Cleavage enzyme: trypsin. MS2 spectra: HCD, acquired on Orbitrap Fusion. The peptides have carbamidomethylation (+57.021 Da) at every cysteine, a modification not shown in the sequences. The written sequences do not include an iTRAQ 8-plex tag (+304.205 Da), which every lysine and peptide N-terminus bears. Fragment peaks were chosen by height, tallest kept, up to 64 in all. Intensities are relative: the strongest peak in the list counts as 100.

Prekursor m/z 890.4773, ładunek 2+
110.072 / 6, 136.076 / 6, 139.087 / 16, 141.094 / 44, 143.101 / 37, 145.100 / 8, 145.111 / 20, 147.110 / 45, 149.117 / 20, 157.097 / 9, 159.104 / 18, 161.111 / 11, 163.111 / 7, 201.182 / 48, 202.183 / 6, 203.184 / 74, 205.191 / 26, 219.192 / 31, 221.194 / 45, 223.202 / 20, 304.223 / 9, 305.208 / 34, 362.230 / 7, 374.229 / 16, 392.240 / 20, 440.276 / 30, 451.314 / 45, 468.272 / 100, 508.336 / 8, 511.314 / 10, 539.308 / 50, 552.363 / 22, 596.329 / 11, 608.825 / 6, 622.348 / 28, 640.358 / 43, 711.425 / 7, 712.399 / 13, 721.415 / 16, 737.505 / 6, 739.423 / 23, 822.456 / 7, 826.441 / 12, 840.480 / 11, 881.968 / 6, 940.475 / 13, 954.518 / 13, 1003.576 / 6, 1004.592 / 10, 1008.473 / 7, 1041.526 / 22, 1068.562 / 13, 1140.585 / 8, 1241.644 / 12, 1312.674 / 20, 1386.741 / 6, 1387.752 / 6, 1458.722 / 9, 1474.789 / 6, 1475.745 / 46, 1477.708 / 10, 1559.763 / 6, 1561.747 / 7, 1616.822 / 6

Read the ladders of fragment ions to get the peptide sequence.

Since the precursor at m/z 890.4773 has charge 2+, its neutral mass is 1778.940 Da.

Stepping through the y ions from the C-terminus, beginning from water plus a proton (19.018):
y1 451.314: +432.296 = K(+304.21)
y2 552.363: +101.049 = T
y3 712.399: +160.036 = C(+57.02)
y4 826.441: +114.042 = N
y5 940.475: +114.034 = N
y6 1041.526: +101.051 = T
y7 1140.585: +99.059 = V
y8 1241.644: +101.059 = T
y9 1312.674: +71.030 = A
From the last y ion to the intact peptide (MH+): 467.27 = Y with the terminal +304.21

The b series is read from the N-terminus and starts from a proton (1.007):
b1 468.272: +467.265 = Y with the terminal +304.21
b2 539.308: +71.036 = A
b3 640.358: +101.050 = T
b4 739.423: +99.065 = V
b5 840.480: +101.057 = T
b6 954.518: +114.038 = N
b7 1068.562: +114.044 = N
Going from the last b ion to the whole peptide (MH+ minus water): 693.37 = an open gap

Spectrum assigned to YATVTNNCTK (calc. 1778.945 Da).

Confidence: 99%
Peak assignments: 451.314 y_1, 552.363 y_2, 712.399 y_3, 826.441 y_4, 940.475 y_5, 1041.526 y_6, 1140.585 y_7, 1241.644 y_8, 1312.674 y_9, 468.272 b_1, 539.308 b_2, 640.358 b_3, 739.423 b_4, 840.480 b_5, 954.518 b_6, 1068.562 b_7, 622.348 b_3-H2O, 721.415 b_4-H2O, 822.456 b_5-H2O, 440.276 a_1, 511.314 a_2, 881.968 parent-NH3 2+, 136.076 immonium Y